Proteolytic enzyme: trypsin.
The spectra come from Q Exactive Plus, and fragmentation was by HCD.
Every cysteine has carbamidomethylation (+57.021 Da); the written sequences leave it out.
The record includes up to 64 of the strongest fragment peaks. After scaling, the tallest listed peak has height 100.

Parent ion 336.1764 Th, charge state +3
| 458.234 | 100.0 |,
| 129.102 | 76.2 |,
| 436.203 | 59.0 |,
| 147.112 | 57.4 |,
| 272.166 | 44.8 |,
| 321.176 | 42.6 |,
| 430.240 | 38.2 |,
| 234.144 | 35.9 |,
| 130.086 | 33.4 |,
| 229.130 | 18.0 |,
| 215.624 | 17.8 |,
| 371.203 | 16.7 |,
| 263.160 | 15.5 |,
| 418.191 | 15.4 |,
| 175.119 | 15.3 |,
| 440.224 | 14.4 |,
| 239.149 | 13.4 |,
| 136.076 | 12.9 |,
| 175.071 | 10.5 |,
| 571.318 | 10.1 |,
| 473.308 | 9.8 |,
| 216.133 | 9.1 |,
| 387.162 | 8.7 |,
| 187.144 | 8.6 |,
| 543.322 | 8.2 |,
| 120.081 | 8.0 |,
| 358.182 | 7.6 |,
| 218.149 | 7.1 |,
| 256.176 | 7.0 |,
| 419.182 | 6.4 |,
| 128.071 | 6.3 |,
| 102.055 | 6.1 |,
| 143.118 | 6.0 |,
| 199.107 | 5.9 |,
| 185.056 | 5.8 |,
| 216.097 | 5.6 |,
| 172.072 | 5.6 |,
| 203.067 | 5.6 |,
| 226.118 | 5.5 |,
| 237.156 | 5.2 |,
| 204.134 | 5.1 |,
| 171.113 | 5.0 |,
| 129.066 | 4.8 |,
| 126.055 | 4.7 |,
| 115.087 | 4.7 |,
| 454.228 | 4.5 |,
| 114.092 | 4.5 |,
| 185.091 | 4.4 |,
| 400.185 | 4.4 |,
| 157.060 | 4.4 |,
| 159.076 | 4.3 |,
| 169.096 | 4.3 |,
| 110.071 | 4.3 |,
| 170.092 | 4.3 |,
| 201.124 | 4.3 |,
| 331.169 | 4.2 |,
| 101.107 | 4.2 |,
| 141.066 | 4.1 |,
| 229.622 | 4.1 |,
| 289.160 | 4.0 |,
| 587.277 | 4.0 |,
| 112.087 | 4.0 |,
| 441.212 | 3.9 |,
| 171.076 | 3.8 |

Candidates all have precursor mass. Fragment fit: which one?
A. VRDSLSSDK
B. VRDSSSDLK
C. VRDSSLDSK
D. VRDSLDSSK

VRDSLDSSK, candidate D. Matched b and y fragment ions: 8 for A, 6 for B, 7 for C and 10 for D.

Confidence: almost certain
Labelled peaks: 101.107 (Imm-K) | 112.087 (Imm-R-NH3) | 120.081 (b2-NH3 2+) | 129.102 (y1-H2O) | 130.086 (y1-NH3) | 147.112 (y1) | 157.060 (int. SS-H2O) | 175.071 (int. SS) | 185.056 (int. DS-H2O) | 201.124 (int. SL) | 203.067 (int. DS) | 216.133 (y2-H2O) | 229.622 (b4 2+) | 234.144 (y2) | 239.149 (b2-NH3) | 256.176 (b2) | 321.176 (y3) | 371.203 (b3) | 418.191 (y4-H2O) | 430.240 (a4) | 436.203 (y4) | 440.224 (b4-H2O) | 441.212 (b4-NH3) | 454.228 (y8 2+) | 458.234 (b4) | 543.322 (a5) | 571.318 (b5)